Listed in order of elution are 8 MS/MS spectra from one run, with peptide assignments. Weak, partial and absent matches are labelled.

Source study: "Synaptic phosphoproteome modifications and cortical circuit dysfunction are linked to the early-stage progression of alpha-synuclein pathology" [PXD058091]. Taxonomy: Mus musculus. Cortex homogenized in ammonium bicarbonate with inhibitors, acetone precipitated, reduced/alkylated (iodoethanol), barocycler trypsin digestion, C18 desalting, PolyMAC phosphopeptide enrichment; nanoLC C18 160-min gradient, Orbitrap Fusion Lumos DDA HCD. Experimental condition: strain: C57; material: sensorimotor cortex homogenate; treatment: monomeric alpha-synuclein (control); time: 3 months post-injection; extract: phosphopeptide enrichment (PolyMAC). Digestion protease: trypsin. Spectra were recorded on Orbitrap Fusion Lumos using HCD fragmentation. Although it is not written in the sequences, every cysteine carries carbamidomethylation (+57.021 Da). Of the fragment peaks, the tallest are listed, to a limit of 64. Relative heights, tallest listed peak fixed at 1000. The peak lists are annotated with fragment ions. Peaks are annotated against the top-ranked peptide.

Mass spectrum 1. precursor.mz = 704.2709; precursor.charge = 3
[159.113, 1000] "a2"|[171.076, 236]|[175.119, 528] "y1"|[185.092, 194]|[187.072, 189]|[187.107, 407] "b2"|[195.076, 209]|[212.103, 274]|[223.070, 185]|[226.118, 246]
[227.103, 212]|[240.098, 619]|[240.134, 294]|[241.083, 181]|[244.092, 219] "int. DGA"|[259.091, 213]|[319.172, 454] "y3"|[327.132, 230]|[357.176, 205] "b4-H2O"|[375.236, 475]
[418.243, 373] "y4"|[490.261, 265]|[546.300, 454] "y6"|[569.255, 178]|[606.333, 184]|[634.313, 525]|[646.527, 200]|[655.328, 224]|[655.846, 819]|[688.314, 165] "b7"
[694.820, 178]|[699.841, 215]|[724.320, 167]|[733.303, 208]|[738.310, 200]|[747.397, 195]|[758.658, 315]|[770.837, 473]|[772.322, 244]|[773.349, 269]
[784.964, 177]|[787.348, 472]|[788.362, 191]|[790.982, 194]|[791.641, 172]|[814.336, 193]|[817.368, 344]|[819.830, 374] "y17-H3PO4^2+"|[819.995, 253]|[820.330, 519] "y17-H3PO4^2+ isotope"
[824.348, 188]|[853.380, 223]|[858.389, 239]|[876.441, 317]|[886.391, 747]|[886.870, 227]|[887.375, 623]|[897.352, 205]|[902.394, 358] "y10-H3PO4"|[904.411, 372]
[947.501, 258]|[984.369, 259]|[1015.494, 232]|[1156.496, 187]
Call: SVSTPSEAGS[+79.9663]QDS[+79.9663]GDGAVGSR (0.65); SVST[+79.9663]PSEAGSQDS[+79.9663]GDGAVGSR (0.10); SVSTPS[+79.9663]EAGSQDS[+79.9663]GDGAVGSR (0.05); something unlisted (0.20)
Same sequence; the site is what is uncertain.

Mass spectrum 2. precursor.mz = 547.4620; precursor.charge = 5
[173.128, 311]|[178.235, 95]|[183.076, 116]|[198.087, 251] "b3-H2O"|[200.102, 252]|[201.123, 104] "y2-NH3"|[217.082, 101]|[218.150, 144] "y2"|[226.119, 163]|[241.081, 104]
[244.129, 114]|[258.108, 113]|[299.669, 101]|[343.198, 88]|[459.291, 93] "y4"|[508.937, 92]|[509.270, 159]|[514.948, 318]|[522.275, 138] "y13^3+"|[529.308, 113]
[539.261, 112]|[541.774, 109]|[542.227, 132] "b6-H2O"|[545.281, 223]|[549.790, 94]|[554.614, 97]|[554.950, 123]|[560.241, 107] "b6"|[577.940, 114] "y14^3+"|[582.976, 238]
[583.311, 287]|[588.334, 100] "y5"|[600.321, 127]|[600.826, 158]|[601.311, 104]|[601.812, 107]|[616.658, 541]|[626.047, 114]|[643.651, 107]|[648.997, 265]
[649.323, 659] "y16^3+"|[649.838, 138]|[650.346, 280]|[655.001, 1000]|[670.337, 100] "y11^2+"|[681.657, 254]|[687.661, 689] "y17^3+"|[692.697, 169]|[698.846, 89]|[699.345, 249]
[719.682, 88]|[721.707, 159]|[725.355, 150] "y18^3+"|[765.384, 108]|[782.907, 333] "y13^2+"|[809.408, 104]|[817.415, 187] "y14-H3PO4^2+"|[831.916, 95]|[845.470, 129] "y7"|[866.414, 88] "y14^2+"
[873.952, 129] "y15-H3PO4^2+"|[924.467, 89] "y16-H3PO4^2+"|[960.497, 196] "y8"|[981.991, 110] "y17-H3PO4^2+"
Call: GSAQESLDTIS[+79.9663]PKNQHDEKELQAK (0.98)

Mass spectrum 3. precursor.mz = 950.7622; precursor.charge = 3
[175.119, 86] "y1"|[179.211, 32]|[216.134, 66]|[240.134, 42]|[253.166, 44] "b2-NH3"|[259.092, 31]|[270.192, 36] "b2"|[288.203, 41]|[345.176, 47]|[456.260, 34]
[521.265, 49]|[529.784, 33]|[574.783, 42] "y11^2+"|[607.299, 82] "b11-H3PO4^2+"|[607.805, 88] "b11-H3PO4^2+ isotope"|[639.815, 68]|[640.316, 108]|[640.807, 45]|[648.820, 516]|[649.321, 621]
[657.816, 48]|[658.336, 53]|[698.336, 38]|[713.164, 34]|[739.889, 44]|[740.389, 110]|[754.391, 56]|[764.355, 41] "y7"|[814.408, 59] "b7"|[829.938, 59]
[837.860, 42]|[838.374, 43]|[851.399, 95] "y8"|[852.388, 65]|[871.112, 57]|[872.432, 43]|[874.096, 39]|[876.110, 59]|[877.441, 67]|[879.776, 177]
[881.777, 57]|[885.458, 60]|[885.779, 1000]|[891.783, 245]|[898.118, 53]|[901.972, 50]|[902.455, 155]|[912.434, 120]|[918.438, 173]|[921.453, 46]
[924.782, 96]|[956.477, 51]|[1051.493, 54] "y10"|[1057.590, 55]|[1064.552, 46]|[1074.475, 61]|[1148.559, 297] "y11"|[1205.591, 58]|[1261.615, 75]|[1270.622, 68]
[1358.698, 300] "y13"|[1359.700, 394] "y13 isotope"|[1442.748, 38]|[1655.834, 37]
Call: LREQGTESRSS[+79.9663]T[+79.9663]PLPTVSSSAENTR (0.35); LREQGTESRS[+79.9663]ST[+79.9663]PLPTVSSSAENTR (0.25); LREQGTES[+79.9663]RSST[+79.9663]PLPTVSSSAENTR (0.20); something unlisted (0.20)
Same sequence; the site is what is uncertain.

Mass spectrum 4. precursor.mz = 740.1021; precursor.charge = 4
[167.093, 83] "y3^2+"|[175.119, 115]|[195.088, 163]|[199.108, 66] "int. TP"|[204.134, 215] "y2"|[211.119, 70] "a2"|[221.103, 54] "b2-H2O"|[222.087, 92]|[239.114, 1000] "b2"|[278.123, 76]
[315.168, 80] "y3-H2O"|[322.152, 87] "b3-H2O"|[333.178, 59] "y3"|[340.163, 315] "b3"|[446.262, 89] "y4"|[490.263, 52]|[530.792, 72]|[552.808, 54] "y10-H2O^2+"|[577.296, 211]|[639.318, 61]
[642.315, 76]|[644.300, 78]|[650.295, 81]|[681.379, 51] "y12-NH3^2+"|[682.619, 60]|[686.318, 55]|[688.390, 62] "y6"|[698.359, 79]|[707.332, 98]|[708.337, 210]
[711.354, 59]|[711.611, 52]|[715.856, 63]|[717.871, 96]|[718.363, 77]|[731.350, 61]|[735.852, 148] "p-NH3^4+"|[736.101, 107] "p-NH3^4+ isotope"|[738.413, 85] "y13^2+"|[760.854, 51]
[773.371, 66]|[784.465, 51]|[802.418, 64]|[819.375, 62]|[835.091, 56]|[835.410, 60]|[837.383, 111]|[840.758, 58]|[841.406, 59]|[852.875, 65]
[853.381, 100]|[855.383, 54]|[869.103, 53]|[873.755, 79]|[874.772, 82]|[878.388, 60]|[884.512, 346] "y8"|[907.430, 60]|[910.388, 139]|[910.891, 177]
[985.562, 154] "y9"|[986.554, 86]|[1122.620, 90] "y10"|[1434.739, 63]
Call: THTPSPTS[+79.9663]PKSNS[+79.9663]PQKHTPVLELEGK (0.25); THTPS[+79.9663]PTS[+79.9663]PKSNSPQKHTPVLELEGK (0.15); THTPS[+79.9663]PTSPKSNS[+79.9663]PQKHTPVLELEGK (0.15); THTPSPTSPKS[+79.9663]NS[+79.9663]PQKHTPVLELEGK (0.10); something unlisted (0.35)
Same sequence; the site is what is uncertain.

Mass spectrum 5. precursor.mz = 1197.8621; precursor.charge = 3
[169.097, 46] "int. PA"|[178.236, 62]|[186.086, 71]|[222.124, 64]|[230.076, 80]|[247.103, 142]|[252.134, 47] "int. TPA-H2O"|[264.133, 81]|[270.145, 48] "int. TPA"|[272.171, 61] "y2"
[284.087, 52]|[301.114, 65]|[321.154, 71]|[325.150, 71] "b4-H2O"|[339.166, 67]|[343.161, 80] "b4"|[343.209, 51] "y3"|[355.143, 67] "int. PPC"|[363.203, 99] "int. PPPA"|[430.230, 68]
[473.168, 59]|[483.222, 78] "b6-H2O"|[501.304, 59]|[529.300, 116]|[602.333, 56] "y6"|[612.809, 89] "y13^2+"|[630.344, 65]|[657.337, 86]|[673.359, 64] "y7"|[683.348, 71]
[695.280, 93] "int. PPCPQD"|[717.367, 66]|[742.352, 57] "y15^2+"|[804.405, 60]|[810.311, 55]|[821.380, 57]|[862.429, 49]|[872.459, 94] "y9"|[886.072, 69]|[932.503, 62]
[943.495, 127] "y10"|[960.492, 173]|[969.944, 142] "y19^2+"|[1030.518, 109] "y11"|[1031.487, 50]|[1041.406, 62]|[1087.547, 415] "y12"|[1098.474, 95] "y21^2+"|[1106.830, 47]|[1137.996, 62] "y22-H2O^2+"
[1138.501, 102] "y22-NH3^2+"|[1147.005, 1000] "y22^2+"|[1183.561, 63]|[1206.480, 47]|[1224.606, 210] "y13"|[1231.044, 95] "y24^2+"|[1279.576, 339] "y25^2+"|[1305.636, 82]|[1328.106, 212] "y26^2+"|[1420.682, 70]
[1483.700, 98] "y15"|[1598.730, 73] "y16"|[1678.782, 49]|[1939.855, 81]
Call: GTPSGTPATS[+79.9663]PPPAPPCPQDDCVHGSAAQASATAPR (0.50); GTPSGT[+79.9663]PATSPPPAPPCPQDDCVHGSAAQASATAPR (0.30); GTPSGTPAT[+79.9663]SPPPAPPCPQDDCVHGSAAQASATAPR (0.05); GT[+79.9663]PSGTPATSPPPAPPCPQDDCVHGSAAQASATAPR (0.05)
Same sequence; the site is what is uncertain.

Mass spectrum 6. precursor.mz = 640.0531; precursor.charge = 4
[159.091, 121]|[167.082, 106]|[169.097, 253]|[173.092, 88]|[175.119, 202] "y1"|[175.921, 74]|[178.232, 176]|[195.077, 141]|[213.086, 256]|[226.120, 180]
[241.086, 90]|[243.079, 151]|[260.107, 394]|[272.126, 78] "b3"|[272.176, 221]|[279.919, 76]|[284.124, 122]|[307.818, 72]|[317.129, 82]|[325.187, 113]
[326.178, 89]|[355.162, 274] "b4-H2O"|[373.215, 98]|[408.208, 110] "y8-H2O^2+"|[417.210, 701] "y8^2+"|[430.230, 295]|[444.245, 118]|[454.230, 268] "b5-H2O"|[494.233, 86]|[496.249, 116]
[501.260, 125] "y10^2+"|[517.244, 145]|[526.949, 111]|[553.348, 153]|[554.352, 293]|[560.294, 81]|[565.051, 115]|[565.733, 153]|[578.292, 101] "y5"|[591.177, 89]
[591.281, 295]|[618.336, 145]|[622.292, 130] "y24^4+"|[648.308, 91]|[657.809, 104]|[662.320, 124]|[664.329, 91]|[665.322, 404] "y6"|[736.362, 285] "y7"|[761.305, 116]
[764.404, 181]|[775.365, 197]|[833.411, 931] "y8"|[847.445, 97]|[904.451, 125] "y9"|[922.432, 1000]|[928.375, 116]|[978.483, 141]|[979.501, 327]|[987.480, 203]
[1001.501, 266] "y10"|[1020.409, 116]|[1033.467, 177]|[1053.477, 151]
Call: AAETVPDLPS[+79.9663]PPTEAPAPASNTSTR (0.65); AAET[+79.9663]VPDLPSPPTEAPAPASNTSTR (0.20); something unlisted (0.15)
Same sequence; the site is what is uncertain.

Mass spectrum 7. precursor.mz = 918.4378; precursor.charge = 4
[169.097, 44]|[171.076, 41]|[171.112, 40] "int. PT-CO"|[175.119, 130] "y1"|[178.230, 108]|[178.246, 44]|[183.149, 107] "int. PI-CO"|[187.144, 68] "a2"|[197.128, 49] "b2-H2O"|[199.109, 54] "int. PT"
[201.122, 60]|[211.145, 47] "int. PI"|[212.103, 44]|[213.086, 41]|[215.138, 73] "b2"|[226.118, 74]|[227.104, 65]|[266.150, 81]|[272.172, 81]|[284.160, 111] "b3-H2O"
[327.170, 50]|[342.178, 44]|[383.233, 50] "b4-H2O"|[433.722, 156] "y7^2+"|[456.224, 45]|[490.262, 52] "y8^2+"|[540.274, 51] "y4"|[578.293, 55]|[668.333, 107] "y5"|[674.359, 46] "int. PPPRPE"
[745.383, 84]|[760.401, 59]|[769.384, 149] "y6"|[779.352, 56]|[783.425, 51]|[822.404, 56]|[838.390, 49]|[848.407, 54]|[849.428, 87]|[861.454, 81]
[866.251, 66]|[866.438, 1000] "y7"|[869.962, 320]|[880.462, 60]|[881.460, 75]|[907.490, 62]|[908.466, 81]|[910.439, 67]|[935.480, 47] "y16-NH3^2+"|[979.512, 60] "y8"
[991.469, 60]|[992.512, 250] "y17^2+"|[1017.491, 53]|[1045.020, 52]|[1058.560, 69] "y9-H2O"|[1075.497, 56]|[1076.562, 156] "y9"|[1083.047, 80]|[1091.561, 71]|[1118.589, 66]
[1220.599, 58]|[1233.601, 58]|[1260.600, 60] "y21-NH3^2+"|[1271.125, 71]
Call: ITSVSTGNLCTEEQS[+79.9663]PPPRPEAYPIPTQTYTR (0.50); ITS[+79.9663]VSTGNLCTEEQSPPPRPEAYPIPTQTYTR (0.15); ITSVS[+79.9663]TGNLCTEEQSPPPRPEAYPIPTQTYTR (0.10); ITSVST[+79.9663]GNLCTEEQSPPPRPEAYPIPTQTYTR (0.05); something unlisted (0.20)
Same sequence; the site is what is uncertain.

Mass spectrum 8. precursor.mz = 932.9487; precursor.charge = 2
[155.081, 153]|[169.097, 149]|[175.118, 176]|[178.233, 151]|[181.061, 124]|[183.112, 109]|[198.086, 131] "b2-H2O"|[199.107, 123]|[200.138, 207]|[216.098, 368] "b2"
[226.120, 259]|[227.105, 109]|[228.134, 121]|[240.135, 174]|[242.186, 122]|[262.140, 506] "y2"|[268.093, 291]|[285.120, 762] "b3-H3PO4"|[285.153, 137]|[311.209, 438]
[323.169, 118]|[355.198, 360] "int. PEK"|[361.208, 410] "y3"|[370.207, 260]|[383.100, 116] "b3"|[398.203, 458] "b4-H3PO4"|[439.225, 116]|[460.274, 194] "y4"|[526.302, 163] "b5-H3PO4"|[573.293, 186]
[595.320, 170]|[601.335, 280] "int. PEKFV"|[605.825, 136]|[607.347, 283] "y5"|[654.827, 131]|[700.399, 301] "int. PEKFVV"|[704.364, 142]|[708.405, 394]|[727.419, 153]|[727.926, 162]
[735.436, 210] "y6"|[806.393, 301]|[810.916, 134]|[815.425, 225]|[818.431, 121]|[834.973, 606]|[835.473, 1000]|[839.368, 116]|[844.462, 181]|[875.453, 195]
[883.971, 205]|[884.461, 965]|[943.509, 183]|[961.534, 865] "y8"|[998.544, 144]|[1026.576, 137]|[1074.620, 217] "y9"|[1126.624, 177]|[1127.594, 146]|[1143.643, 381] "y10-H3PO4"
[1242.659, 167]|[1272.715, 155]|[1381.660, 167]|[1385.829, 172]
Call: SQS[+79.9663]LKS[+79.9663]IPEKFVVDK (0.90); S[+79.9663]QSLKS[+79.9663]IPEKFVVDK (0.10)
Same sequence; the site is what is uncertain.